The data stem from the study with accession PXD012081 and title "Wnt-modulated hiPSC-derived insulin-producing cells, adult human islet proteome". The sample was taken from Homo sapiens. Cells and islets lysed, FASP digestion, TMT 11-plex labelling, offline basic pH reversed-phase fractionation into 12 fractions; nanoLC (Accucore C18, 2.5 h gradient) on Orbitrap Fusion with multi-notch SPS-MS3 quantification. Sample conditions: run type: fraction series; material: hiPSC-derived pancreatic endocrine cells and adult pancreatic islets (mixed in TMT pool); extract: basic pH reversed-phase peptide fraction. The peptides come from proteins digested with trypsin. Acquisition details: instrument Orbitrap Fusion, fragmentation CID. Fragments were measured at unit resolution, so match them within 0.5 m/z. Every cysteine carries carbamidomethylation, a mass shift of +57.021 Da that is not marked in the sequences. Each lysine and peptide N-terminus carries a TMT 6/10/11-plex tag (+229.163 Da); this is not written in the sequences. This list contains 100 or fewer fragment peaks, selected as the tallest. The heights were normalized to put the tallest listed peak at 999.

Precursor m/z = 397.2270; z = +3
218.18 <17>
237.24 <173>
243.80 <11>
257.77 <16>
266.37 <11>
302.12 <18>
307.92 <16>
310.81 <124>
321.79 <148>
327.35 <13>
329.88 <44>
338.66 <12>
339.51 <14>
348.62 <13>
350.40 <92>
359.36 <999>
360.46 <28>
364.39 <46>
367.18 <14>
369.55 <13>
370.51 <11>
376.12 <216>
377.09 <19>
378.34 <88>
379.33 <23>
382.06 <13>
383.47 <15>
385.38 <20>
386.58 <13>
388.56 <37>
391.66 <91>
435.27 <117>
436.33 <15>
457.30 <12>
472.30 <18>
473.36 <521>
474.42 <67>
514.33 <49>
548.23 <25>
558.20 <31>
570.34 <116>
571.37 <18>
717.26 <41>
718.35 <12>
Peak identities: 570.34 = y5, 310.81 = b3^2 +RSM(ox), 237.24 = y4^2 or b2^2, 350.40 = b4-18^2 or y6-18^2, 473.36 = y4 or b2, 391.66 = p-18^3, 571.37 = y5 13C
Plausible peptides:
#1 RSM(ox)PNLAR: fair
Precursor neutral mass: 1188.659 Da